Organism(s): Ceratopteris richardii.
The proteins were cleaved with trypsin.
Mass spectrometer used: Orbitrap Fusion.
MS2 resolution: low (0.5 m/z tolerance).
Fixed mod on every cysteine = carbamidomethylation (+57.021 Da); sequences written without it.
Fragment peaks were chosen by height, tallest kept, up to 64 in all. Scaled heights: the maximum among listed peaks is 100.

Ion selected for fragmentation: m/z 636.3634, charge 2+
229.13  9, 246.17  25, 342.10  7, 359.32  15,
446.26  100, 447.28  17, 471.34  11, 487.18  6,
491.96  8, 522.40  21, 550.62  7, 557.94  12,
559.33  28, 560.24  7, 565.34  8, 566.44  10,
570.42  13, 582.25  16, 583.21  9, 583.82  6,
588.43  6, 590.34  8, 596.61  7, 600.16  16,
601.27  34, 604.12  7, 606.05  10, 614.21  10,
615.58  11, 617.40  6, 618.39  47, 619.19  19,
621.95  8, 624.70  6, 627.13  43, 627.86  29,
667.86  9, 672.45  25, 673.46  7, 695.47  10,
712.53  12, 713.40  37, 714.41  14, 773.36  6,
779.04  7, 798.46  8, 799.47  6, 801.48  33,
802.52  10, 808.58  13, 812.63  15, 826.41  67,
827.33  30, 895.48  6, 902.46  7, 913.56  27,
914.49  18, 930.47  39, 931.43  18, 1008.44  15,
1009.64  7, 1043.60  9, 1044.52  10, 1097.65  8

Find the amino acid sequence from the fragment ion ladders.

Precursor at m/z 636.3634 and 2+, hence neutral mass 1270.712 Da.

y ladder, starting at 19.018 for water plus a proton, read from the C-terminus:
y2 246.17: +227.15 = a gap consistent with A + R, or K/Q + V, or L/I + N
y3 359.32: +113.15 = L/I
y4 446.26: +86.94 = S
y5 559.33: +113.07 = L/I
y6 672.45: +113.12 = L/I
y7 801.48: +129.03 = E
y8 930.47: +128.99 = E
y9 1043.60: +113.13 = L/I
Subtract the last y ion from the whole peptide (MH+): 228.12 = a gap consistent with D + L/I, or E + V, or M + P, or N + N

b ladder from the N-terminus, baseline proton = 1.007:
b2 229.13: +228.12 = a gap consistent with D + L/I, or E + V, or M + P, or N + N
b4 471.34: +242.21 = a gap consistent with E + L/I, or K/Q + N
b5 600.16: +128.82 = E
b6 713.40: +113.24 = L/I
b7 826.41: +113.01 = L/I
b8 913.56: +87.15 = S
b10 1097.65: +184.09 = a gap consistent with A + L/I, or P + S
Subtract the last b ion from the whole peptide (MH+, less water): 156.06 = R

Between the cleavages of b 1097.65 and y 246.17, by the precursor mass: 71.09 = A

These steps get as far as {228.12}LEELLSLAR, leaving the gaps open. I and L are not distinguished.

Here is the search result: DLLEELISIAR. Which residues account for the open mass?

DL accounts for the 228.12 gap (calc. 228.111).
Its calculated mass is 1270.713 Da, and the precursor gives 1270.712.

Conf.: 99%
Interpreted peaks: b2 229.13 | y2 246.17 | y3 359.32 | y4 446.26 | y4 isotope 447.28 | b4 471.34 | y9²⁺ 522.40 | y5 559.33 | y5 isotope 560.24 | b5-H2O 582.25 | b5 600.16 | precursor-H2O²⁺ 627.13 | y6 672.45 | y6 isotope 673.46 | b6 713.40 | b6 isotope 714.41 | a7 798.46 | y7 801.48 | y7 isotope 802.52 | b7 826.41 | b7 isotope 827.33 | b8-H2O 895.48 | b8 913.56 | b8 isotope 914.49 | y8 930.47 | y8 isotope 931.43 | y9 1043.60 | b10 1097.65